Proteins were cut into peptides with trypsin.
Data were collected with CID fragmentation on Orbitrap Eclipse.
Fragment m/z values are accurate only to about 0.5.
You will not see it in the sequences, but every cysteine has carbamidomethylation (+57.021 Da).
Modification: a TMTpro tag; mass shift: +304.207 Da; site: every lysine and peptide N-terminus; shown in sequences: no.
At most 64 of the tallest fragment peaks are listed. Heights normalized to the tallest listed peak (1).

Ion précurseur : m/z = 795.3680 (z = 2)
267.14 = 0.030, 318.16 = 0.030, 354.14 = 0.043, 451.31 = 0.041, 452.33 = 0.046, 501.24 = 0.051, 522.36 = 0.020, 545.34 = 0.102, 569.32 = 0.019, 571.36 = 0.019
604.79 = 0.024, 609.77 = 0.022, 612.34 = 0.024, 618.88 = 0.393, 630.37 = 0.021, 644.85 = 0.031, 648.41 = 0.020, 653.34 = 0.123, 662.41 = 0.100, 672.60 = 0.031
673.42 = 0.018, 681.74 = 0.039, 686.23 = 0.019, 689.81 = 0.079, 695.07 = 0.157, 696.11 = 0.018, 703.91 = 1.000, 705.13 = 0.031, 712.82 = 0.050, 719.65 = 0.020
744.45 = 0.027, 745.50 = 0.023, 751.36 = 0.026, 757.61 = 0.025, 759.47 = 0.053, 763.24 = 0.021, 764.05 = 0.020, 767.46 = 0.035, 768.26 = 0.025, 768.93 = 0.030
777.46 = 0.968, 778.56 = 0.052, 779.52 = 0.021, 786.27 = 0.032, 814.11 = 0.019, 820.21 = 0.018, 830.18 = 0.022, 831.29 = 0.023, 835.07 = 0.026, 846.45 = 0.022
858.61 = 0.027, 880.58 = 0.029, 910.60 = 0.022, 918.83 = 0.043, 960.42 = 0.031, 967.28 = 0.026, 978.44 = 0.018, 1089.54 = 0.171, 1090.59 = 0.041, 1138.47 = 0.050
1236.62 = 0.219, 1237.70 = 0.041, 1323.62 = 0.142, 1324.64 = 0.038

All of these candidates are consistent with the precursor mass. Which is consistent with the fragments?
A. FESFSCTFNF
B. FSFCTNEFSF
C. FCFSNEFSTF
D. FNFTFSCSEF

Choice C, FCFSNEFSTF. b and y ions with a match: 2 for A, 5 for B, 16 for C and 3 for D.

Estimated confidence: almost certain, 99%
Interpreted peaks: y2 at 267.14 | y3 at 354.14 | b1 at 452.33 | y4 at 501.24 | y5 at 630.37 | y6 at 744.45 | b3 at 759.47 | y7 at 831.29 | b4 at 846.45 | y8 at 978.44 | b6 at 1089.54 | b6 iso1 at 1090.59 | y9 at 1138.47 | b7 at 1236.62 | b7 iso1 at 1237.70 | b8 at 1323.62 | b8 iso1 at 1324.64